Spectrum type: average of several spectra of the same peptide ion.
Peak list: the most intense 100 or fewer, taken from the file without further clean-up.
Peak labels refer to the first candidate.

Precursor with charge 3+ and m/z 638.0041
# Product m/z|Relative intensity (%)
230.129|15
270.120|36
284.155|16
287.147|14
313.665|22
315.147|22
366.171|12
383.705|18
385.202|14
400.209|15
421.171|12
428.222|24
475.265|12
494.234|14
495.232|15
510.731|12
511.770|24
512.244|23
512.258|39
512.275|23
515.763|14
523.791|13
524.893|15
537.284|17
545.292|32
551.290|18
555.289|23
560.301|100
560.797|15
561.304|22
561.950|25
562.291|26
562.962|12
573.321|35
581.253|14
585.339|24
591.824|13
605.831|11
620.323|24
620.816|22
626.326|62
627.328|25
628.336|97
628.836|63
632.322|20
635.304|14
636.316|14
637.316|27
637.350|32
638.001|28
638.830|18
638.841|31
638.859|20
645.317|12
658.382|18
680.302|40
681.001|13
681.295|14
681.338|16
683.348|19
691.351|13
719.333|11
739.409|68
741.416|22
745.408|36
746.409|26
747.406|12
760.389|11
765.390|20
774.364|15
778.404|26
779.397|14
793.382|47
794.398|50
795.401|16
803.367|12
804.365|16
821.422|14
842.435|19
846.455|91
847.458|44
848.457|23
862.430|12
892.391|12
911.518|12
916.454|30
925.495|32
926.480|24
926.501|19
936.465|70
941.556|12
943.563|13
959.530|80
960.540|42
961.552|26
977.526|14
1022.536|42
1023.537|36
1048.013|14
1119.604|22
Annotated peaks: 313.665 y6^2, 366.171 b3, 428.222 int GAWL, 494.234 b5, 511.770 y9^2, 512.275 y9^2 iso1, 537.284 y5-H2O, 551.290 y10-H2O^2, 555.289 y5, 560.301 y10^2, 560.797 y10^2 iso1, 561.950 y15^3, 562.291 y15^3 iso1, 626.326 y6, 627.328 y6 iso1, 632.322 parent-NH3^3, 638.001 parent^3, 680.302 b6, 681.295 b6 iso1, 739.409 y7, 745.408 y13^2, 765.390 y14-NH3^2, 793.382 b7, 842.435 y15^2, 925.495 y8, 926.501 y8 iso1, 1022.536 y9, 1023.537 y9 iso1, 1119.604 y10
Possible peptides:
1. EVHGAWLPPWLATHAAR, probability 0.98
PTMs: none
Molecular formula: C90H130N26O21
Calculated monoisotopic mass: 1910.9904 Da
Bond coverage: 11 of 16
Residues the ladder does not order: E1-V2, T13-R17

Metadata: Species sampled: Zea mays. Fragmented using CID.